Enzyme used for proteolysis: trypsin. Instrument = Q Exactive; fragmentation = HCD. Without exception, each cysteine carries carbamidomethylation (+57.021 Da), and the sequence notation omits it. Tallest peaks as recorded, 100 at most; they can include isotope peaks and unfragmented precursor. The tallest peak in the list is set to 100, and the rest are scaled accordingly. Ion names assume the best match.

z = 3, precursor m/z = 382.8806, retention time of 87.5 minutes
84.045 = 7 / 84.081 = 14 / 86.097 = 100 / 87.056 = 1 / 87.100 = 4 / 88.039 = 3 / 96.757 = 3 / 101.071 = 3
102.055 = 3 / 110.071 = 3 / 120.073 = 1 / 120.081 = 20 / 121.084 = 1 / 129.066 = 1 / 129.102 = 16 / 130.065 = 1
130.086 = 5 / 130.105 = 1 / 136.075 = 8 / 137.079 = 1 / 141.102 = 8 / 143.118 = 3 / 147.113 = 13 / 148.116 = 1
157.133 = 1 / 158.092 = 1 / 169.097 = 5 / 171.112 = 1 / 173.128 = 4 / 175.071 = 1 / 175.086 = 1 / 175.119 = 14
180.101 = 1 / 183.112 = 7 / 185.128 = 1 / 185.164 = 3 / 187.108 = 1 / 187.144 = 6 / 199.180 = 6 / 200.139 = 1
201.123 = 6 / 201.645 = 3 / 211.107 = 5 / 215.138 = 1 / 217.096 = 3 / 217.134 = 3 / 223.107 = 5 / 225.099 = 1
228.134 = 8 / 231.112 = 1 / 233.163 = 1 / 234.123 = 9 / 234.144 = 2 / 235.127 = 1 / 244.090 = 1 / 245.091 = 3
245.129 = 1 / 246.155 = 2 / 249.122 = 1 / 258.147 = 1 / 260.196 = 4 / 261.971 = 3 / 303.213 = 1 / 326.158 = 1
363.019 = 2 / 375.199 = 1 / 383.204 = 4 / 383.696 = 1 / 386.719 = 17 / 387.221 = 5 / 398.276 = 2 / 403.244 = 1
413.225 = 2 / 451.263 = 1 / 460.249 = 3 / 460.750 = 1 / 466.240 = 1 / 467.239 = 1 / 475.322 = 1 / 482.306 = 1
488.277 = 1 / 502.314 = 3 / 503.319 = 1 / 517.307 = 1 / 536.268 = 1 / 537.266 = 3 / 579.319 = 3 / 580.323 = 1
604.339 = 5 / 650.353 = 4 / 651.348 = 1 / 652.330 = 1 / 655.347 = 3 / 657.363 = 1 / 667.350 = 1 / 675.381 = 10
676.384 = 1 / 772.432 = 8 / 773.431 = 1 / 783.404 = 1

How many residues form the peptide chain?
10 residues in total.

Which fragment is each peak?
175.119 [y1]; 303.213 [y2]; 201.645 [y3^2+]; 517.307 [y4]; 604.339 [y5]; 675.381 [y6]; 772.432 [y7]; 386.719 [y7^2+]; 258.147 [y7^3+]; 460.249 [y8^2+]; 228.134 [b2]; 375.199 [b3]; 158.092 [y1-NH3]; 657.363 [y6-H2O]; 211.107 [b2-NH3]; 200.139 [a2]; 141.102 [PA-CO internal]; 169.097 [PA internal]; 217.134 [FP-CO internal]; 245.129 [FP internal]; 84.081 [immonium K-NH3]; 86.097 [immonium L/I]; 87.056 [immonium N]; 88.039 [immonium D]; 120.081 [immonium F]; 87.100 [immonium L/I isotope]; 121.084 [immonium F isotope]; 387.221 [y7^2+ isotope]; 460.750 [y8^2+ isotope]; 676.384 [y6 isotope]; 773.431 [y7 isotope]

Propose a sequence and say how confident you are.
* LNFPASDVKR (prob. 0.99)